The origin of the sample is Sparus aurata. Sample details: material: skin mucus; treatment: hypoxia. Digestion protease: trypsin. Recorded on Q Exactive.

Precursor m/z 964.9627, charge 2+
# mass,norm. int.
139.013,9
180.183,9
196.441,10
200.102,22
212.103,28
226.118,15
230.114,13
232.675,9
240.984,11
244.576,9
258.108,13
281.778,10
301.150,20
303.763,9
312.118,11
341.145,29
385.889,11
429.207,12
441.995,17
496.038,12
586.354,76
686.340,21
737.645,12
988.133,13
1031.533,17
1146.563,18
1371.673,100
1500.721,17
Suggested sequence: ASAAQEPQDSQTEPQTLK (very likely, 90%)
Chemical formula: C79H129N23O33
Theoretical neutral mass: 1927.9123 Da
Precursor mass error: -0.8 ppm
Matched intensity: 72%
Bond coverage: 7 of 17
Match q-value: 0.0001
Organism: Sparus aurata
Stretches of unproven order: A1-A3, P7-Q8, S10-E13, P14-K18
Annotated peaks: y12 = 1371.673 | y5 = 586.354 | int(PQD) = 341.145 | b3-H2O = 212.103 | int(AQ) = 200.102 | y12^2+ = 686.340 | b4 = 301.150 | y10 = 1146.563 | y9 = 1031.533 | y13 = 1500.721 | int(PQ) = 226.118 | int(QE) = 258.108 | b3 = 230.114 | b5 = 429.207